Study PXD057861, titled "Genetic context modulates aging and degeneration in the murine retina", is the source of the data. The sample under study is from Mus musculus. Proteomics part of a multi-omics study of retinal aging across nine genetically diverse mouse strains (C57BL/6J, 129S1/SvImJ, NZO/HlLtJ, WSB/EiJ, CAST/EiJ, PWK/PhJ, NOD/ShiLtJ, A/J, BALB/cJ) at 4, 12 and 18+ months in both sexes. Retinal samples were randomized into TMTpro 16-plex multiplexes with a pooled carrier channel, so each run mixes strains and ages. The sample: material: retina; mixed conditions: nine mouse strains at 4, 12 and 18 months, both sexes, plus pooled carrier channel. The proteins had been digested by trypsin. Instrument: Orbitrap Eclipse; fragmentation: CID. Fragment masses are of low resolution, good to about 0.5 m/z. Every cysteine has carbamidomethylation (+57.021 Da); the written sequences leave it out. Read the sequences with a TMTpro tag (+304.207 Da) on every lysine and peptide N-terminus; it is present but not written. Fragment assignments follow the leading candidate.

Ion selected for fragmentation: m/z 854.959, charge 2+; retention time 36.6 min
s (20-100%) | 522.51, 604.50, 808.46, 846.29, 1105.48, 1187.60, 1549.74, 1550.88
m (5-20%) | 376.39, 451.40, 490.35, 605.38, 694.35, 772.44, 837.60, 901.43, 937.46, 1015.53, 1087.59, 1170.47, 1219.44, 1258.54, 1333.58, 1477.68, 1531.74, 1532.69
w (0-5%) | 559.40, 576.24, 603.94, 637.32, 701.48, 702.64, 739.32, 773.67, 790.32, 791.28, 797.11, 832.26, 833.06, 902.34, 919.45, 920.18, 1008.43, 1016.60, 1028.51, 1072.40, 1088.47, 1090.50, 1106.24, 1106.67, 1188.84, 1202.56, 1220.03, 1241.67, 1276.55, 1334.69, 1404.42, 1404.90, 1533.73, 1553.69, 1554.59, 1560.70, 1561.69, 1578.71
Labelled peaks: 451.40 y1 +K, 522.51 y2 +A, 637.32 y3 +D, 694.35 y4 +G, 808.46 y5 +N, 937.46 y6 +E, 1008.43 y7 +A, 1105.48 y8 +P, 1333.58 y10 +NN, 376.39 b1 +A, 490.35 b2 +N, 604.50 b3 +N, 701.48 b4 +P, 772.44 b5 +A, 901.43 b6 +E, 1015.53 b7 +N, 1072.40 b8 +G, 1187.60 b9 +D, 1258.54 b10 +A, 790.32 y5-18, 919.45 y6-18, 1087.59 y8-18, 1202.56 y9-17, 1170.47 b9-17, 1241.67 b10-17, 576.24 a3, 846.29 p-18^2, 605.38 b3 iso1, 902.34 b6 iso1, 1016.60 b7 iso1, 1334.69 y10 iso1
Interpretation: ANNPAENGDAK [firm]
Modifications: only the fixed ones
Molecular formula: C59[13C]14H119N17[15N]4O25
Theoretical neutral mass: 1707.9037 Da
Neutral mass: 1707.903 Da
Stretches of unproven order: none